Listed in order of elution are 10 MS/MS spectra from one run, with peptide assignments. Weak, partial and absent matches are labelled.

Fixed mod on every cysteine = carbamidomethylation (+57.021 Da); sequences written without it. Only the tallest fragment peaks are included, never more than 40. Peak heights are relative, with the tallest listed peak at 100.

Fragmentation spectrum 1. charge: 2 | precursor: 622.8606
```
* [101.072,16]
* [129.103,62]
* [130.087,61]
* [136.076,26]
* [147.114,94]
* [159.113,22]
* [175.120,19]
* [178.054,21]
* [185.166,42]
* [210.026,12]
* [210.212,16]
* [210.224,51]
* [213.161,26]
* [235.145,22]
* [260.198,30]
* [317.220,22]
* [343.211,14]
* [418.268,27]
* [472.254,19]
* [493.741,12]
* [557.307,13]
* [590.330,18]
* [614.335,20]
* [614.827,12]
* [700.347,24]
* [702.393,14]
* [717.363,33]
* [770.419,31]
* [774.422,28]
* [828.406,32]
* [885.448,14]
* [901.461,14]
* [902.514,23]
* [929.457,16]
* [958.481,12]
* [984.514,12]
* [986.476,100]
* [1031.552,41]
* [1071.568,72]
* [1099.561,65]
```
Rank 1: VLESIGRDNIK at M+1 (confident)
Formula: C53H94N16O18; Taxon: Drosophila melanogaster
Annotation: 129.103 [y1-H2O] | 130.087 [y1-NH3] | 147.114 [y1] | 185.166 [a2] | 213.161 [b2] | 260.198 [y2] | 702.393 [y6] | 902.514 [y8] | 984.514 [b9] | 1031.552 [y9]

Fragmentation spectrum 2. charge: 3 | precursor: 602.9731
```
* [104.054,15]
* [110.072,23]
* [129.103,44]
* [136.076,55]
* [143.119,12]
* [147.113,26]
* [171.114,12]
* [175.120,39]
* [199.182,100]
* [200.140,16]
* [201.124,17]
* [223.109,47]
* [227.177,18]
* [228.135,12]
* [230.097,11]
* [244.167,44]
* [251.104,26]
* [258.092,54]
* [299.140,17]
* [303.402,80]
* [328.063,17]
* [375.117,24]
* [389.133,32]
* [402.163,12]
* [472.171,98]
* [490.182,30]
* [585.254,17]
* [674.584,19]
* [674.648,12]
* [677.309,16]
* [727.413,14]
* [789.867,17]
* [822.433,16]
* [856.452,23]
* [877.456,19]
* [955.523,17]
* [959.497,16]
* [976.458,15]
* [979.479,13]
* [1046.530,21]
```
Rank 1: IITDNAMSHQYVSTPK at M+2 (probable)
Formula: C78H125N21O26S
Annotation: 104.054 [immonium M] | 110.072 [immonium H] | 129.103 [y1-H2O] | 136.076 [immonium Y] | 147.113 [y1] | 199.182 [a2] | 227.177 [b2] | 244.167 [y2] | 402.163 [internal-TDNA] | 789.867 [y14++] | 822.433 [y7] | 959.497 [y8] | 1046.530 [y9]

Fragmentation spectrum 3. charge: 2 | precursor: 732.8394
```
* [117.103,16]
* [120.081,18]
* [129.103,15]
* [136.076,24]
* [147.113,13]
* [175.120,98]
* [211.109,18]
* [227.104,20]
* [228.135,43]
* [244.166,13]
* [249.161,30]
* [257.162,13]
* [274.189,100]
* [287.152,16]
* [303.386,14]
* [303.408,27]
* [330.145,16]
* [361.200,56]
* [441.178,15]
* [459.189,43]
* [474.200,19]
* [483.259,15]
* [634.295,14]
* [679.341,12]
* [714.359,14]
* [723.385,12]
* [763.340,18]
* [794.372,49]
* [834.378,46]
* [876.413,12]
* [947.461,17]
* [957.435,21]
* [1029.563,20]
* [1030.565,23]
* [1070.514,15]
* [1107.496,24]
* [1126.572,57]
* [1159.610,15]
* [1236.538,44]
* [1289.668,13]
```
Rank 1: VQECIAETGDWR at M+1 (confident)
Formula: C61H94N18O22S; Taxon: Drosophila melanogaster
Annotation: 175.120 [y1] | 211.109 [b2-NH3] | 228.135 [b2] | 361.200 [y2] | 634.295 [y5] | 763.340 [y6] | 834.378 [y7] | 947.461 [y8] | 1107.496 [y9] | 1236.538 [y10]

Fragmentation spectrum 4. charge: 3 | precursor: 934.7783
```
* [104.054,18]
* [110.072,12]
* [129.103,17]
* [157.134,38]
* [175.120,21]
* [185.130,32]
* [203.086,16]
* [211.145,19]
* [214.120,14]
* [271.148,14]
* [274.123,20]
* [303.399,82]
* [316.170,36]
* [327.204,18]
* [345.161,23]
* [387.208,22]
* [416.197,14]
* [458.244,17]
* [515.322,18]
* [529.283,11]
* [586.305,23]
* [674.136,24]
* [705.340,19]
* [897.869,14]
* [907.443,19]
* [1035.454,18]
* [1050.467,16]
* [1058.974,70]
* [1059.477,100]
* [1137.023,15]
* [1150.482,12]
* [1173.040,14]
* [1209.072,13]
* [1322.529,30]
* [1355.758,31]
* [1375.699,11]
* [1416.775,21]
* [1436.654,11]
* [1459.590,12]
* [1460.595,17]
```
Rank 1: AIMAAAGVPIINGYHGDDQSDECLQR at M+1 (probable)
Formula: C117H185N35O41S2; Taxon: Drosophila melanogaster
Annotation: 104.054 [immonium M] | 110.072 [immonium H] | 157.134 [a2] | 175.120 [y1] | 185.130 [b2] | 203.086 [internal-MA] | 211.145 [internal-PI] | 214.120 [internal-AAA] | 274.123 [internal-CL] | 316.170 [b3] | 345.161 [internal-MAAA] | 387.208 [b4] | 458.244 [b5] | 529.283 [b6] | 586.305 [b7] | 705.340 [y5] | 1035.454 [y8] | 1050.467 [y18-NH3++] | 1058.974 [y18++] | 1059.477 [y18++ isotope] | 1137.023 [y20++] | 1150.482 [y9] | 1322.529 [y11] | 1459.590 [y12] | 1460.595 [y12 isotope]

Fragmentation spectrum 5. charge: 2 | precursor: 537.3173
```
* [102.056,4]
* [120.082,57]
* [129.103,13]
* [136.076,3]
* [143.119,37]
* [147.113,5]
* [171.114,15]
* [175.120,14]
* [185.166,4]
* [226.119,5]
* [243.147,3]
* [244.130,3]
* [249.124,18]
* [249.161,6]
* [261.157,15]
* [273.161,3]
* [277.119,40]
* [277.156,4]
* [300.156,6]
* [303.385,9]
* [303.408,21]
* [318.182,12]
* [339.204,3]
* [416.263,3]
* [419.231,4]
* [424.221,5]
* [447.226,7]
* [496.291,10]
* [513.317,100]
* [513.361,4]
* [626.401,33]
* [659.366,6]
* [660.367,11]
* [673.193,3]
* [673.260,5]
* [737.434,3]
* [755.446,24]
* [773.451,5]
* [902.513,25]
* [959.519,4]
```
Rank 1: GIFEIPLQR at M+1 (confident)
Formula: C50H81N13O13
Annotation: 102.056 [immonium E] | 120.082 [immonium F] | 143.119 [a2] | 171.114 [b2] | 175.120 [y1] | 249.124 [internal-FE-CO] | 277.119 [internal-FE] | 318.182 [b3] | 339.204 [internal-PLQ] | 416.263 [y3] | 419.231 [a4] | 447.226 [b4] | 496.291 [y4-NH3] | 513.317 [y4] | 626.401 [y5] | 737.434 [y6-H2O] | 755.446 [y6] | 902.513 [y7]

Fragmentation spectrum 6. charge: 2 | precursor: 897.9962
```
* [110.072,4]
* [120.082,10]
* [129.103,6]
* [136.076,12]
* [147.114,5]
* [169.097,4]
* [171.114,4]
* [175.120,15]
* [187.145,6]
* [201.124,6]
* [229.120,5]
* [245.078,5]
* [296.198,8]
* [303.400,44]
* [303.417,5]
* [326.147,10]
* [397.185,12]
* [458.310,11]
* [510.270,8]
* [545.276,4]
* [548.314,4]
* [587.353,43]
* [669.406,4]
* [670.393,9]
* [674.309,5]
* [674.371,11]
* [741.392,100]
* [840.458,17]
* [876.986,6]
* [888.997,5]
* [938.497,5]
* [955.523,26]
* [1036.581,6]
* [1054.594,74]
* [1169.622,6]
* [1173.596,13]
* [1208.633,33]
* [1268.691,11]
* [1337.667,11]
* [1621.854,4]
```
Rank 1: [+27.9949]-RTGAIVDVPVGDELLGR (likely)
Annotation: 171.114 [internal-LG] | 175.120 [y1] | 245.078 [internal-DE] | 296.198 [internal-VPV] | 326.147 [b3-NH3] | 397.185 [b4-NH3] | 458.310 [y4] | 510.270 [b5-NH3] | 587.353 [y5] | 741.392 [b7] | 840.458 [b8] | 938.497 [y9-NH3] | 955.523 [y9] | 1036.581 [b10] | 1054.594 [y10] | 1169.622 [y11] | 1208.633 [b12] | 1268.691 [y12] | 1337.667 [b13]

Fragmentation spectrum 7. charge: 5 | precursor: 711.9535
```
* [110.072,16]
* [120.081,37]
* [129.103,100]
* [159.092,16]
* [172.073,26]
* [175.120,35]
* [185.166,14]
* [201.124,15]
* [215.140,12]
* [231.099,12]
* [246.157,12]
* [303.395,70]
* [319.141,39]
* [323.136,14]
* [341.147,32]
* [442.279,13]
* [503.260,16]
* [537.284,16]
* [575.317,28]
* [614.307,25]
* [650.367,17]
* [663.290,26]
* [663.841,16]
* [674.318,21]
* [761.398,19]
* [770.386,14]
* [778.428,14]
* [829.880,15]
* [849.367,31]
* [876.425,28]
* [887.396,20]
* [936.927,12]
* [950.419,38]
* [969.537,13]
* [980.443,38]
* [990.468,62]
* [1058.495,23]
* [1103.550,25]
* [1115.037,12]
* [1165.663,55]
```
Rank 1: IKEFHDINTEVLGVSVDSHFSHLTWCNVDR at M+1 (probable)
Formula: C157H236N44O49S; Taxon: Drosophila melanogaster
Annotation: 110.072 [immonium H] | 120.081 [immonium F] | 159.092 [immonium W] | 175.120 [y1] | 503.260 [y4] | 614.307 [b10++] | 663.290 [y5] | 663.841 [b11++] | 770.386 [b6] | 829.880 [y13++] | 849.367 [y6] | 887.396 [y14++] | 936.927 [y15++] | 950.419 [y7] | 980.443 [y16++] | 1058.495 [y18++] | 1115.037 [y19++]

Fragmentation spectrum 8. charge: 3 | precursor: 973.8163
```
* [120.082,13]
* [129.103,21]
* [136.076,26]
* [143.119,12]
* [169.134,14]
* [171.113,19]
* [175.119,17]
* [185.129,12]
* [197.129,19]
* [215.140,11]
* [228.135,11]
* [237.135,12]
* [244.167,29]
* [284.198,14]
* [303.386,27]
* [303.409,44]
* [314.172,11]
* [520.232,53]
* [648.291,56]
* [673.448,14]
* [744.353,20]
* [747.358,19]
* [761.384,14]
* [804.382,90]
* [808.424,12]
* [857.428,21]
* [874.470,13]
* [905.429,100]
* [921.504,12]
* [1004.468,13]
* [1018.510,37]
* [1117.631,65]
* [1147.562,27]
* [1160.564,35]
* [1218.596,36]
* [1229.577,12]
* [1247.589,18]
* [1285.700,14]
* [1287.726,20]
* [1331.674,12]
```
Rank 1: VHGWTYLM[+15.9949]GVSPSGVLAELTGVQGGCAR at M+1 (confident)
Formula: C127H200N36O39S2
Annotation: 136.076 [immonium Y] | 175.119 [y1] | 185.129 [internal-LA] | 197.129 [internal-LT-H2O] | 215.140 [internal-LT] | 228.135 [internal-VQ] | 237.135 [b2] | 284.198 [internal-VLA] | 314.172 [internal-LAE] | 520.232 [y5] | 648.291 [y6] | 744.353 [b6] | 747.358 [y7] | 804.382 [y8] | 857.428 [b7] | 905.429 [y9] | 1004.468 [b8] | 1018.510 [y10] | 1147.562 [y11] | 1160.564 [b10] | 1218.596 [y12] | 1229.577 [b11-H2O] | 1247.589 [b11] | 1331.674 [y13]

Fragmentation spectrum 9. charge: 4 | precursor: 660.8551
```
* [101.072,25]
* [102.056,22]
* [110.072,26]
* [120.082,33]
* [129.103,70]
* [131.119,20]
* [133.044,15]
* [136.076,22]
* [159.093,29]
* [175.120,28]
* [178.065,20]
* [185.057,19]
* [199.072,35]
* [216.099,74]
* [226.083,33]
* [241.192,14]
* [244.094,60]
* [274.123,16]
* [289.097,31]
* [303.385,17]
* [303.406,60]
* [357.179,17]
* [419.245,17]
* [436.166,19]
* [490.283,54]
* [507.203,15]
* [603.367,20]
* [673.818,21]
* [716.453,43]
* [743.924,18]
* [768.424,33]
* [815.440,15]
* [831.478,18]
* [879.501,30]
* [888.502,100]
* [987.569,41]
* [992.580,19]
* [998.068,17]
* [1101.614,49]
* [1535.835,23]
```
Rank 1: NELCQFALKPISHNVGDLLAMLR at M+1 (confident)
Formula: C116H191N33O33S2; Taxon: Drosophila melanogaster
Annotation: 101.072 [immonium Q] | 102.056 [immonium E] | 110.072 [immonium H] | 120.082 [immonium F] | 133.044 [immonium C(cam)] | 175.120 [y1] | 216.099 [a2] | 226.083 [b2-H2O] | 244.094 [b2] | 274.123 [internal-LC] | 289.097 [internal-CQ] | 357.179 [b3] | 419.245 [y3] | 436.166 [internal-CQF] | 490.283 [y4] | 507.203 [internal-CQFA] | 603.367 [y5] | 716.453 [y6] | 768.424 [y14++] | 831.478 [y7] | 888.502 [y8] | 987.569 [y9] | 998.068 [y18++] | 1101.614 [y10] | 1535.835 [y14]

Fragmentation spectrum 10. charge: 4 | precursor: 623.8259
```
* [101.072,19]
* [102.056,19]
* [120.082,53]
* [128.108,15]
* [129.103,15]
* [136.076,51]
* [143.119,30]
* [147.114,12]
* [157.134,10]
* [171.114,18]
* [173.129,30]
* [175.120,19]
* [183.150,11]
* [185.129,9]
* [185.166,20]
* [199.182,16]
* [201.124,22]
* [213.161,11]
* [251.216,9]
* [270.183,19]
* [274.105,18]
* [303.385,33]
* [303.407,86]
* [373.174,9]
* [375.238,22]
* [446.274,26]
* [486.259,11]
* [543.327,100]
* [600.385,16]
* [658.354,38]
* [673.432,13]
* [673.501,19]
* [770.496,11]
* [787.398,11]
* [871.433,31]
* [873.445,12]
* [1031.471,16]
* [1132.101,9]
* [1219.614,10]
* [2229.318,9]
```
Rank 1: VTGDLGQVLFHFYNLEDPASIR at M+1 (probable)
Formula: C114H171N29O34
Annotation: 101.072 [immonium Q] | 102.056 [immonium E] | 120.082 [immonium F] | 136.076 [immonium Y] | 143.119 [internal-LG-CO] | 171.114 [internal-LG] | 173.129 [a2] | 175.120 [y1] | 185.166 [internal-VL-CO] | 201.124 [b2] | 213.161 [internal-VL] | 274.105 [internal-TGD] | 373.174 [b4] | 375.238 [y3] | 446.274 [y4] | 486.259 [b5] | 543.327 [y5] | 658.354 [y6] | 787.398 [y7]

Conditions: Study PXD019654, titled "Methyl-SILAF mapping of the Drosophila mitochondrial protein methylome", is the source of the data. Species sampled: Drosophila melanogaster. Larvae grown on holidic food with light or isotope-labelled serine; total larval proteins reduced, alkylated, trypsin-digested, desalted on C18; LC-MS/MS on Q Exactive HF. Proteolysis was carried out with trypsin. Fragmentation: HCD.